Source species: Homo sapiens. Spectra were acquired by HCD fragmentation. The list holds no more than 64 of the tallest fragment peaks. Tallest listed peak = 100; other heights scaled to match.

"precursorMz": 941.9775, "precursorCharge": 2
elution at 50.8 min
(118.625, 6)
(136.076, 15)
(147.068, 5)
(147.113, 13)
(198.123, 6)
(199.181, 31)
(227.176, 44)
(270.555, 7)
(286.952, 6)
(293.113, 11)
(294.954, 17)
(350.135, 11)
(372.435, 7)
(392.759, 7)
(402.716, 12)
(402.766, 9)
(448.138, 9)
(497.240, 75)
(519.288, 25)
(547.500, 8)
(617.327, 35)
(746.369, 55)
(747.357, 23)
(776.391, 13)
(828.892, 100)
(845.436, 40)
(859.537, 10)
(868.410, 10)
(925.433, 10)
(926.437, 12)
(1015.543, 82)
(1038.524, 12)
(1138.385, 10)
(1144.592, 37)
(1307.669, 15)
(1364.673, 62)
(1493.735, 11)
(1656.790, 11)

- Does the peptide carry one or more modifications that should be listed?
  No.

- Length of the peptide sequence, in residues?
  17 residues.

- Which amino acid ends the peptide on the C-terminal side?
  Lysine, written K.

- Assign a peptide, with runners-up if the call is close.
  LIYEGYEGLVEGGENIK
Assignment confidence: near certain

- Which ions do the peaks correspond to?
  * 828.892 = y15(2+)
* 1015.543 = y10
* 1364.673 = y13
* 746.369 = y7
* 227.176 = b2
* 845.436 = y8
* 1144.592 = y11
* 617.327 = y6
* 199.181 = a2
* 519.288 = b4
* 747.357 = y14(2+)
* 136.076 = Y immonium
* 147.113 = y1
* 926.437 = b8 M+1
* 1038.524 = b9
* 1656.790 = y15
* 293.113 = int YE
* 1493.735 = y14
* 350.135 = int YEG
* 868.410 = b7
* 925.433 = b8

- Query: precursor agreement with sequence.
  The deviation from the calculated m/z of 941.9753 is +2.4 ppm.

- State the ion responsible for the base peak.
  The ion observed at m/z 828.892 is y15(2+). It represents the last 15 residues (YEGYEGLVEGGENIK), charge 2+.